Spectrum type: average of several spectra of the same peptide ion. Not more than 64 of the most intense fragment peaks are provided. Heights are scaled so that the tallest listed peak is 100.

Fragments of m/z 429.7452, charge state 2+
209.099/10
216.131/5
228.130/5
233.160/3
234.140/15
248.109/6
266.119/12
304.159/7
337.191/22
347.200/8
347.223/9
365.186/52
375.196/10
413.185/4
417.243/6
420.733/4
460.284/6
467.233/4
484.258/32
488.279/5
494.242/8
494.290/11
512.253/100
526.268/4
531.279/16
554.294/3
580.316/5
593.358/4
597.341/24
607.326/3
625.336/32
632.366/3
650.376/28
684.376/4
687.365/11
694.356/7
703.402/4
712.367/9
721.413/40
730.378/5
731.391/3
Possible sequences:
* HAGVFISK - confident
Mods: none
Chemical formula: C40H63N11O10
Calculated mass: 857.4759 Da
Explained intensity: 86%
Fragment assignments:
* 512.253 = b5
* 365.186 = b4
* 721.413 = y7
* 625.336 = b6
* 484.258 = a5
* 650.376 = y6
* 597.341 = a6
* 337.191 = a4
* 234.140 = y2
* 266.119 = b3
* 494.290 = y4
* 375.196 = int(AGVF)
* 209.099 = b2
* 712.367 = b7
* 347.223 = y3
* 494.242 = b5-H2O
* 304.159 = int(GVF)
* 694.356 = b7-H2O
* 248.109 = b3-H2O
* 417.243 = int(GVFI)
* 228.130 = int(AGV)
* 216.131 = y2-H2O
* 703.402 = y7-H2O
* 420.733 = parent-H2O^2
* 684.376 = a7
* 593.358 = y5
* 632.366 = y6-H2O
* 607.326 = b6-H2O

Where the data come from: Organism(s): Zea mays. Tandem mass spectra were obtained by CID.